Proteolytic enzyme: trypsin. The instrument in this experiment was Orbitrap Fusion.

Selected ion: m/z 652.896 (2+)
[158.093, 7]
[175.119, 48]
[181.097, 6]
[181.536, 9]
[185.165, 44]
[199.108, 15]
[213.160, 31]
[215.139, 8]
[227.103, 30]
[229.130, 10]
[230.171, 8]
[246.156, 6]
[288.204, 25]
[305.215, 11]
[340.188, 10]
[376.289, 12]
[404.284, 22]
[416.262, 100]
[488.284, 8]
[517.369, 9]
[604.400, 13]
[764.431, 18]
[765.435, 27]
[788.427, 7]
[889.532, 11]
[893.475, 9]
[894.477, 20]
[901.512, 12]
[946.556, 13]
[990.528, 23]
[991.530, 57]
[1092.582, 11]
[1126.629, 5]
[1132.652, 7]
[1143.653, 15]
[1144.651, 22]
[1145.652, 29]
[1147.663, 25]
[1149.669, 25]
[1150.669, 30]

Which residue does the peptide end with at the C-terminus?
It is arginine (R).

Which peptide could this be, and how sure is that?
- [+304.2071]-VLSIGDGIAR, very strong, 99%

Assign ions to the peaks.
y1 at 175.119, y2 at 246.156, y4 at 416.262, y8 at 788.427, y9 at 901.512, b1 at 404.284, b2 at 517.369, b3 at 604.400, b6 at 889.532, b7 at 946.556, y1-NH3 at 158.093, y2-NH3 at 229.130, a1 at 376.289, intact tag at 305.215

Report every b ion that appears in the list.
b1, b2, b3, b6 and b7.

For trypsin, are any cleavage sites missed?
None were missed.

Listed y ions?
y1, y2, y4, y8 and y9.